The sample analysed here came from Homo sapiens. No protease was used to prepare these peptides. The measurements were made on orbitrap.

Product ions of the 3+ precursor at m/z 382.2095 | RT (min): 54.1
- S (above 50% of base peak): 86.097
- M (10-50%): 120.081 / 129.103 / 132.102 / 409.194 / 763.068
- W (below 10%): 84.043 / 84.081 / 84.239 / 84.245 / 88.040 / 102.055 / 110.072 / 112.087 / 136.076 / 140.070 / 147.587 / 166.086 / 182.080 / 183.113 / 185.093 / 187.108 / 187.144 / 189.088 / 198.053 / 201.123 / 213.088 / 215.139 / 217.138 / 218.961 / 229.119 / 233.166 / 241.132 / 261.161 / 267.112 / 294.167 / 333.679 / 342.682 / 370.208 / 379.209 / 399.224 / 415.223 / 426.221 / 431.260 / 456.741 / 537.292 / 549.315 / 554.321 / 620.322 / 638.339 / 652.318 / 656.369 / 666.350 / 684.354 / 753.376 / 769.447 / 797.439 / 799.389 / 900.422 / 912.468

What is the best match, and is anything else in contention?
#1 RHDKFLDTL (almost certain)

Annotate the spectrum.
84.081 is imm K-17; 86.097 is imm L/I; 88.040 is imm D; 110.072 is imm H; 112.087 is imm R-17; 120.081 is imm F; 132.102 is y1; 147.587 is b2^2+; 201.123 is internal LD-28; 215.139 is y2-18; 229.119 is internal LD; 233.166 is internal FL-28; 261.161 is internal FL; 294.167 is b2; 333.679 is b5-18^2+; 342.682 is b5^2+; 399.224 is b6^2+; 409.194 is b3; 456.741 is b7^2+; 537.292 is b4; 666.350 is b5-18; 684.354 is b5; 769.447 is a6; 797.439 is b6; 912.468 is b7